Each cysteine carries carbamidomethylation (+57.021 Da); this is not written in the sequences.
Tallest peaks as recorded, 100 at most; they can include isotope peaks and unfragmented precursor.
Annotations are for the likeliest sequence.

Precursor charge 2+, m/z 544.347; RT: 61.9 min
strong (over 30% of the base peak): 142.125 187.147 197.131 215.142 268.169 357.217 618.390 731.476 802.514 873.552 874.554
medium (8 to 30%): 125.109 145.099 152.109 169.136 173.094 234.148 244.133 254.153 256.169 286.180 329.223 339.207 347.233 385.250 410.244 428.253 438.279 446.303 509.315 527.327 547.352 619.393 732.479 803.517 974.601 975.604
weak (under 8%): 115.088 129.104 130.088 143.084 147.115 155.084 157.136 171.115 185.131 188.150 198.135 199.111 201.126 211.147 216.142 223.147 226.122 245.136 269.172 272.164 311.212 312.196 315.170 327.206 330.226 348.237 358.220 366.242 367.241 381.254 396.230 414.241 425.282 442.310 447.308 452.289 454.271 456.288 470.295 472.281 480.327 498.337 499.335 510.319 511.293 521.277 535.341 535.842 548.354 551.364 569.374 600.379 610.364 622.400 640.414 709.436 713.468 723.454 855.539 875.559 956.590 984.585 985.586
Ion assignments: y1 = 147.115, y2 = 234.148, y3 = 347.233, y4 = 446.303, y5 = 547.352, y6 = 618.390, y7 = 731.476, y7++ = 366.242, y8 = 802.514, y9 = 873.552, y10 = 974.601, b2 = 215.142, b3 = 286.180, b4 = 357.217, y1-H2O = 129.104, y1-NH3 = 130.088, y3-H2O = 329.223, y6-H2O = 600.379, y7-H2O = 713.468, y9-H2O = 855.539, y10-H2O = 956.590, b2-H2O = 197.131, b3-H2O = 268.169, b4-H2O = 339.207, b5-H2O = 452.289, b8-H2O = 723.454, a2 = 187.147, precursor-H2O++ = 535.341, int AA-CO = 115.088, int AA = 143.084, int TA-CO = 145.099, int TA-H2O = 155.084, int AI-CO = 157.136, int TA = 173.094, int AI = 185.131, int TV = 201.126, int TAA-H2O = 226.122, int TAA = 244.133, int ATV-H2O = 254.153, int AAI = 256.169, int ATV = 272.164, int AAIA = 327.206, int IATV = 385.250, a2 iso1 = 188.150, b2-H2O iso1 = 198.135, int TAA iso1 = 245.136, b3-H2O iso1 = 269.172, y3-H2O iso1 = 330.226, y3 iso1 = 348.237, b4 iso1 = 358.220, y4 iso1 = 447.308, precursor-H2O++ iso1 = 535.842, y5 iso1 = 548.354, y6 iso1 = 619.393, y7 iso1 = 732.479, y8 iso1 = 803.517, y9 iso1 = 874.554, y9 iso2 = 875.559, y10 iso1 = 975.604
Hits:
* LTAAIATVLSK - almost certain, 99%
Modified residues: none; Calculated mass: 1086.6649 Da; Precursor neutral mass: 1086.679 Da

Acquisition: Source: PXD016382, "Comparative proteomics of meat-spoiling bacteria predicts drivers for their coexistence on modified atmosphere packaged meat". Experimental condition: material: bacterial cells; medium: meat simulation medium; time: exponential growth phase. The proteins were cleaved with trypsin. The instrument was Q Exactive HF-X, and the fragmentation method was HCD.